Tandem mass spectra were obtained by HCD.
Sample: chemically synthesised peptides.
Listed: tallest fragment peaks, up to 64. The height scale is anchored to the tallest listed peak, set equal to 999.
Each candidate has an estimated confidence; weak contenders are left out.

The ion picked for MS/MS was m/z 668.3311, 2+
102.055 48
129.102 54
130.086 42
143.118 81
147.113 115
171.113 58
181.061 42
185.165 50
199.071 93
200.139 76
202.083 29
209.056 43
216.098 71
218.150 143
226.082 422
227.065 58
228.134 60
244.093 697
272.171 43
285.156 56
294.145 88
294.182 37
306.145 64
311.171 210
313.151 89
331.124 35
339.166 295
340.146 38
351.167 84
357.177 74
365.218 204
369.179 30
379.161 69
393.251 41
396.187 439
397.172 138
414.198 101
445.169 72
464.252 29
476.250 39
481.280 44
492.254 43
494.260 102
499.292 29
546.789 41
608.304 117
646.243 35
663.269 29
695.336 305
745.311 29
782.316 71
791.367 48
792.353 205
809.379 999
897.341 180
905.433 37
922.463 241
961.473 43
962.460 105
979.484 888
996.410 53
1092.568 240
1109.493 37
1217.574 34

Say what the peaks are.
a1 102.06
y1-H2O 129.10
y1-NH3 130.09
LG-CO internal 143.12
y1 147.11
LG internal 171.11
y2-H2O 200.14
NS internal 202.08
a2 216.10
y2 218.15
b2-H2O 226.08
b2-NH3 227.07
NL internal 228.13
b2 244.09
NLG internal 285.16
SNE internal 331.12
b3-H2O 339.17
b3-NH3 340.15
b3 357.18
y3 365.22
b4-H2O 396.19
b4-NH3 397.17
b4 414.20
NSNE internal 445.17
y4-H2O 476.25
y4 494.26
y10^2+ 546.79
y5 608.30
y6 695.34
y7-H2O 791.37
y7-NH3 792.35
y7 809.38
y8-NH3 905.43
y8 922.46
y9-H2O 961.47
y9-NH3 962.46
y9 979.48
y10 1092.57

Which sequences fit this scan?
ENLGINSNEFAK (very high)

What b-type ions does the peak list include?
b2, b3 and b4.

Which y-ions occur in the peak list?
y1, y2, y3, y4, y5, y6, y7, y8, y9 and y10.

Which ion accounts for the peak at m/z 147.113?
The ion y1 gives the peak at m/z 147.113; it corresponds to the last residue (K), charge 1+.